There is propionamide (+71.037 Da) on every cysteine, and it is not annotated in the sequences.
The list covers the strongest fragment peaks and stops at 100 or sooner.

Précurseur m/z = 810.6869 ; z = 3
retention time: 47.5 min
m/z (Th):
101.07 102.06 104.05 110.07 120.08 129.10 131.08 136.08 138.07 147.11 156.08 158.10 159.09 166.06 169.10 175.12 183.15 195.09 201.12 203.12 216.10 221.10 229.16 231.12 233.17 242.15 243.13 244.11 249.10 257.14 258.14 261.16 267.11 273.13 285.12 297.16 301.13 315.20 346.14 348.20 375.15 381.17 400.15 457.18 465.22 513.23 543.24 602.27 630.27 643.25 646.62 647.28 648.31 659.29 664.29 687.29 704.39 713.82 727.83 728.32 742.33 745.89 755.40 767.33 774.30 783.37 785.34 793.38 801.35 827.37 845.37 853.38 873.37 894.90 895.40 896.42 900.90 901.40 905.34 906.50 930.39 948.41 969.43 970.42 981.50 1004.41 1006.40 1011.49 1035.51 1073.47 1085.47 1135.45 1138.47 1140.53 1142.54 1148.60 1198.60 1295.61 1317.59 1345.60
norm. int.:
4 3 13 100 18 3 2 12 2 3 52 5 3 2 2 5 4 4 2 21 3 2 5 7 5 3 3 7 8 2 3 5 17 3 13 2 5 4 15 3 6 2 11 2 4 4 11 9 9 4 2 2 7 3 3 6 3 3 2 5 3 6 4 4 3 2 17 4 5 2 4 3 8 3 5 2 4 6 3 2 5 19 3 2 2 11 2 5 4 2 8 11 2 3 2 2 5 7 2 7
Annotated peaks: Q immonium = 101.07 | E immonium = 102.06 | M immonium = 104.05 | H immonium = 110.07 | F immonium = 120.08 | Y immonium = 136.08 | y1-H2O = 138.07 | y1 = 156.08 | W immonium = 159.09 | internal HG = 195.09 | a2 = 203.12 | internal SQ = 216.10 | b2 = 231.12 | internal QI = 242.15 | internal GW = 244.11 | y2-H2O = 267.11 | internal HY-CO = 273.13 | y2 = 285.12 | internal HY = 301.13 | b3 = 346.14 | internal PLH = 348.20 | internal GWM = 375.15 | internal HGW = 381.17 | y3 = 400.15 | internal DFHG = 457.18 | y4 = 513.23 | y9²⁺ = 543.24 | a5 = 602.27 | b5 = 630.27 | y11²⁺ = 648.31 | b11-H2O²⁺ = 664.29 | b6 = 687.29 | y12²⁺ = 713.82 | y6 = 728.32 | y7-H2O = 767.33 | y7 = 785.34 | a7 = 845.37 | b7 = 873.37 | b15²⁺ = 895.40 | y15²⁺ = 900.90 | y15²⁺ isotope = 901.40 | y8-H2O = 930.39 | y8 = 948.41 | y16²⁺ = 969.43 | b8 = 1004.41 | b18²⁺ = 1073.47 | y9 = 1085.47 | b9 = 1135.45 | y11 = 1295.61 | a11 = 1317.59 | b11 = 1345.60
First choice: MVDFHGWMMPLHYGSQIDEH
Chance of being right: 0.50
Alternatives: MVDFHGWMMPLHYGSQLDEH [0.50]

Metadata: Proteolysis was carried out with trypsin. MS instrument: Q Exactive.